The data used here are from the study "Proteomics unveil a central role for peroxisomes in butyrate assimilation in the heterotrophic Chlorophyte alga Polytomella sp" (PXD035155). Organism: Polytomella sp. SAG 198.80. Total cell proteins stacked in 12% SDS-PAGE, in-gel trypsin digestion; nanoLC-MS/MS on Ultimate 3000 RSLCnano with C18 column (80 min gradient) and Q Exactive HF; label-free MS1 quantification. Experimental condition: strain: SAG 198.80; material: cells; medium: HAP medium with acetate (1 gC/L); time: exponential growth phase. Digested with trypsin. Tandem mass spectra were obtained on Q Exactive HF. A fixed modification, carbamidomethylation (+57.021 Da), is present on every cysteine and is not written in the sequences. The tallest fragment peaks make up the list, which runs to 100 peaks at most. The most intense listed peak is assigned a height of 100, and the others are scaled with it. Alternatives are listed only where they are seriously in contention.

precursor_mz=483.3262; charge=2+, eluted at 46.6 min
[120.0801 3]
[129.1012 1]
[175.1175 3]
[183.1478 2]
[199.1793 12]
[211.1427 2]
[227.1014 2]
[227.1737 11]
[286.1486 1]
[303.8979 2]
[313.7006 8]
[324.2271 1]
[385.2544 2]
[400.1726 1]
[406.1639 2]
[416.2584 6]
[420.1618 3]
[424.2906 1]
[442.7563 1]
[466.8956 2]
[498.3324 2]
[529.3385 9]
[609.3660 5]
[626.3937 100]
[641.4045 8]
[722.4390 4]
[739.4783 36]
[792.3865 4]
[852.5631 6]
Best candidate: LLLPLLQR
P(correct): 99%
PTMs: none
Molecular formula: C46H84N12O10
Matched intensity: 84%
Bond coverage: 6 of 7
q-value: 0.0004
Order not shown by the fragments: L6-Q7
Identified fragments:
mz,ion
175.1175,y1 +R
416.2584,y3 +LQ
529.3385,y4 +L
626.3937,y5 +P
313.7006,y5++
739.4783,y6 +L
852.5631,y7 +L
227.1737,b2 +LL
286.1486,y2-NH3
609.3660,y5-NH3
199.1793,a2
183.1478,int LP-CO
211.1427,int LP
324.2271,int LLP